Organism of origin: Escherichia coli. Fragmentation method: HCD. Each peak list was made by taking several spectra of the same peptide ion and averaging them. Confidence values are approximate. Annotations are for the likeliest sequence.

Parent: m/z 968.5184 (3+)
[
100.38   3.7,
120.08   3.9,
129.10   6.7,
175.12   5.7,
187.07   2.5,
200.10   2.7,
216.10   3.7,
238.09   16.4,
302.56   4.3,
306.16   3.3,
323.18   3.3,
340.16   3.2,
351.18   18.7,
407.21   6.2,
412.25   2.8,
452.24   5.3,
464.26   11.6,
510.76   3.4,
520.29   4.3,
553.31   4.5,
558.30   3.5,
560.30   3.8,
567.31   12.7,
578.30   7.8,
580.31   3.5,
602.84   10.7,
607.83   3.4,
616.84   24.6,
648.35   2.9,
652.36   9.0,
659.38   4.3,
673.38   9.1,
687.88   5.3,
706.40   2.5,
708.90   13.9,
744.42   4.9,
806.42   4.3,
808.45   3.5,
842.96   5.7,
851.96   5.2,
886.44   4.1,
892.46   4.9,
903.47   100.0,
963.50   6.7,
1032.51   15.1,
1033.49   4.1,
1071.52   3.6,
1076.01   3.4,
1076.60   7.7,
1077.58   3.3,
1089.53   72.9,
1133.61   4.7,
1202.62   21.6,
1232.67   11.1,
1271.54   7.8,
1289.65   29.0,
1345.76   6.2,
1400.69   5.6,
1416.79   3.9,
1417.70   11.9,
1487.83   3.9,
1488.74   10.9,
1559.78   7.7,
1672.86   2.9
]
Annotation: 175.12 (y1), 306.16 (y2), 407.21 (y3), 520.29 (y4), 648.35 (y5), 806.42 (y7), 903.47 (y8), 452.24 (y8^2), 1032.51 (y9), 1089.53 (y10), 1202.62 (y11), 1289.65 (y12), 1417.70 (y13), 1488.74 (y14), 1559.78 (y15), 1672.86 (y16), 1400.69 (y13-17), 744.42 (b7-18), 558.30 (b11-17^2), 607.83 (b12-17^2), 187.07 (internal GE), 200.10 (internal AQ), 216.10 (internal QS)
Putative peptide: GHIINK[Acetyl]GEAIGVIAAQSIGEPGTQLTMR
Chance of being right: 80%
Next best: GHLINK[Acetyl]GEAIGVIAAQSIGEPGTQLTMR [15%]